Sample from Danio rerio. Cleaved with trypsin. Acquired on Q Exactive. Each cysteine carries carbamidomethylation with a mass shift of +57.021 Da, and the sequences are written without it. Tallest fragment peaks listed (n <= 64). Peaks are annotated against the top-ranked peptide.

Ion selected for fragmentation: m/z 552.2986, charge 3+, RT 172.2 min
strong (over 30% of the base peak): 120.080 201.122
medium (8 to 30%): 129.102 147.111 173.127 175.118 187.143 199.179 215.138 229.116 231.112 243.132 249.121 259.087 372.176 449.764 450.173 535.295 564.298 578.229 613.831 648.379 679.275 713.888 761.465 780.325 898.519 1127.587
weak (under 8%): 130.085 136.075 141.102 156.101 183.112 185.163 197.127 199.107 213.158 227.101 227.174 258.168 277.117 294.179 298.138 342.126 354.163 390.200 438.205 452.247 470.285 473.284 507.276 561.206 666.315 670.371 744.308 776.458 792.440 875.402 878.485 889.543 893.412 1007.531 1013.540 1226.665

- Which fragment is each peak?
  175.118: y1 +R | 535.295: y4 +NFV | 648.379: y5 +L | 761.465: y6 +L | 898.519: y7 +H | 449.764: y7^2 | 1013.540: y8 +D | 507.276: y8^2 | 1127.587: y9 +N | 564.298: y9^2 | 1226.665: y10 +V | 613.831: y10^2 | 670.371: y11^2 +L | 713.888: y12^2 +S | 229.116: b2 +DL | 298.138: b3-H2O | 201.122: a2 | 185.163: internal LV-CO | 199.179: internal LL-CO | 213.158: internal LV | 227.174: internal LL | 120.080: imm(F)

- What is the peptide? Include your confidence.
  DLSLVNDHLLNFVR - 90%
Looks chimeric with: EFLEELLTTQCDR (3+), giving 277.117: b2 | 390.200: b3 | 450.173: y3 | 578.229: y4 | 679.275: y5 | 780.325: y6 | 893.412: y7